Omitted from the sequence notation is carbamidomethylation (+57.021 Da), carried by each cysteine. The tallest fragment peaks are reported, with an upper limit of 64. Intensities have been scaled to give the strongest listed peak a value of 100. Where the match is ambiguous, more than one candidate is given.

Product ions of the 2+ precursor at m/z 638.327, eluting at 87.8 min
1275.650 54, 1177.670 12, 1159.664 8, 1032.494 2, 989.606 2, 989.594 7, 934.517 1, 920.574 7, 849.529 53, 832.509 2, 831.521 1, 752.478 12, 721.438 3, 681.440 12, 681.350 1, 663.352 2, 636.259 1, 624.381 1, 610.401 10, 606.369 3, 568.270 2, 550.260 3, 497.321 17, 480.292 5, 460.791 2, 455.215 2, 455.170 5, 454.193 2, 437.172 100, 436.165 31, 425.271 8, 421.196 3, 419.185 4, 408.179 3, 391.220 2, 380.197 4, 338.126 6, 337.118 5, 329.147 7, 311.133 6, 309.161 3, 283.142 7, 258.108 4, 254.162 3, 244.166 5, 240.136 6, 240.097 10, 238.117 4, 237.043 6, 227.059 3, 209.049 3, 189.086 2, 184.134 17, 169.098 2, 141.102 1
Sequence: STS(+79.97)APAALPRPK (70%) / S(+79.97)TSAPAALPRPK (20%) / ST(+79.97)SAPAALPRPK (5%)
The fragments leave the site open.
Measured neutral mass: 1274.639 Da
Assignments for the first candidate:
  1275.650 precursor
  849.529 y(8)
  497.321 y(4)
  752.478 y(7)
  681.440 y(6)
  610.401 y(5)
  425.271 y(8)++
  329.147 b(4)-H3PO4
  920.574 y(9)
  989.594 y(10)-H3PO4
  240.136 APA internal
  244.166 y(2)
  480.292 y(4)-NH3
  258.108 b(3)-H3PO4
  606.369 PAALPR internal
  832.509 y(8)-NH3
  460.791 y(9)++
  189.086 b(2)
  1032.494 b(10)
  568.270 b(7)-H3PO4
  934.517 b(10)-H3PO4
  681.350 b(8)-H3PO4

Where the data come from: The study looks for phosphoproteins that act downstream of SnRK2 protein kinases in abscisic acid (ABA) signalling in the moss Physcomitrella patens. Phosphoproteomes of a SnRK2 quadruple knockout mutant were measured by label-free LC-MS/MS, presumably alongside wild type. Sample conditions: organism: Physcomitrella patens. The sample was digested using trypsin. Which instrument? TripleTOF 5600.